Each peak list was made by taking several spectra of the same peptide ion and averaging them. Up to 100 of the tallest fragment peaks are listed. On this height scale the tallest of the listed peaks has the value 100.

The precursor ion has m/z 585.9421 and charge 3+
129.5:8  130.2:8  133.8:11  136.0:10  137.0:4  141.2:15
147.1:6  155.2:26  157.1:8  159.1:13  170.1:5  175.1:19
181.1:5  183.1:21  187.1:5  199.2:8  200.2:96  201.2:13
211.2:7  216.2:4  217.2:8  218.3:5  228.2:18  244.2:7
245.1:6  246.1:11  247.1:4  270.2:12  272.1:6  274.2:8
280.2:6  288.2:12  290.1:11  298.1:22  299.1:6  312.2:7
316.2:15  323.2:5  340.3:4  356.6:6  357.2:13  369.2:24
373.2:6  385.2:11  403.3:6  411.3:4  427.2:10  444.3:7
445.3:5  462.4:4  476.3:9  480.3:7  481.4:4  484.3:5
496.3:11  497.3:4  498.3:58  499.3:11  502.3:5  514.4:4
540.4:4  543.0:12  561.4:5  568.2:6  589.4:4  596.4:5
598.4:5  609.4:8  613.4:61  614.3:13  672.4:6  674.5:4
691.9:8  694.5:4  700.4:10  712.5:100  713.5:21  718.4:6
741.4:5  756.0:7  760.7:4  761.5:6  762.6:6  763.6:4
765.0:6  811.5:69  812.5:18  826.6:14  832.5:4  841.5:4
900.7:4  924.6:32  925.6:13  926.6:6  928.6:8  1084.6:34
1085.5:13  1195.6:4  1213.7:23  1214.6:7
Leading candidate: NIEWEC(cam)LVVDEGHR
Reliability: 99%
Calculated mass: 1754.8046 Da
Intensity explained: 57%
Annotated peaks: 159.1: W immonium, 175.1: y1, 200.2: a2, 211.2: b2-NH3, 228.2: b2, 312.2: y2, 357.2: b3, 369.2: y3, 480.3: y4-H2O, 498.3: y4, 499.3: y4 iso1, 543.0: y9(2+), 613.4: y5, 614.3: y5 iso1, 672.4: b5, 700.4: y11(2+), 712.5: y6, 713.5: y6 iso1, 765.0: y12(2+), 811.5: y7, 812.5: y7 iso1, 832.5: b6, 924.6: y8, 925.6: y8 iso1, 1084.6: y9, 1085.5: y9 iso1, 1195.6: y10-H2O, 1213.7: y10, 1214.6: y10 iso1

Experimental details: Organism(s): Zea mays. Fragmentation | HCD. Fragment m/z values are accurate only to about 0.5.